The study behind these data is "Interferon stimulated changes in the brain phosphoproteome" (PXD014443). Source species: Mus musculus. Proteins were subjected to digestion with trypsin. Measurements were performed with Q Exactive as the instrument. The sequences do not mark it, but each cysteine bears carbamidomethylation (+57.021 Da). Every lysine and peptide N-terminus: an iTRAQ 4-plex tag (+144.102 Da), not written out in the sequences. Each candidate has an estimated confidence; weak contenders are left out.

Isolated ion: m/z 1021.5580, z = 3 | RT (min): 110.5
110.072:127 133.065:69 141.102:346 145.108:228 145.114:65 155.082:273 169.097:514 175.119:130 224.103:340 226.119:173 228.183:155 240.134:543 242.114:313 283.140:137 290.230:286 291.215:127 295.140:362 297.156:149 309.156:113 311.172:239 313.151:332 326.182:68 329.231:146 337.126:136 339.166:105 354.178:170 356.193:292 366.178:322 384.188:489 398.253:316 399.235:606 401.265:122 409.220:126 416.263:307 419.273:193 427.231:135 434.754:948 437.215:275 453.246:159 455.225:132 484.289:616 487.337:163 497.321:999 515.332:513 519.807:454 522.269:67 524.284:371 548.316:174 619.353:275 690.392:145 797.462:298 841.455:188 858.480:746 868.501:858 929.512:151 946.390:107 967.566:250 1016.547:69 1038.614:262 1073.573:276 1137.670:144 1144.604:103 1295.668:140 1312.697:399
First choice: LASVPAGGAVAVSAAPGSAAPAAGSAPAAAEEK [0.90]
Modifications: only the fixed ones; Calculated mass: 3061.6288 Da; Precursor mass error: +7.6 ppm; Cleavages seen: 9 of 32; Neutral mass: 3061.652 Da; Residues whose order the peaks leave open: L1-A2, P5-G8, S13-E32
Labelled peaks:
intact tag: 145.108
int(PGS-H2O): 224.103
int(PAG): 226.119
int(AAP): 240.134
int(PGS): 242.114
int(PAGG): 283.140
y1: 291.215
int(AAPG): 297.156
int(AAPA): 311.172
int(APGS): 313.151
b2: 329.231
int(PAGGA): 354.178
int(PGSAA): 384.188
b3-H2O: 398.253
b3: 416.263
int(PAGGAV): 453.246
int(PAAGSA): 455.225
a4: 487.337
b4-H2O: 497.321
b4: 515.332
b8: 797.462
y7-H2O: 841.455
b9: 868.501
b10: 967.566
b11: 1038.614
b12: 1137.670
y13-H2O: 1295.668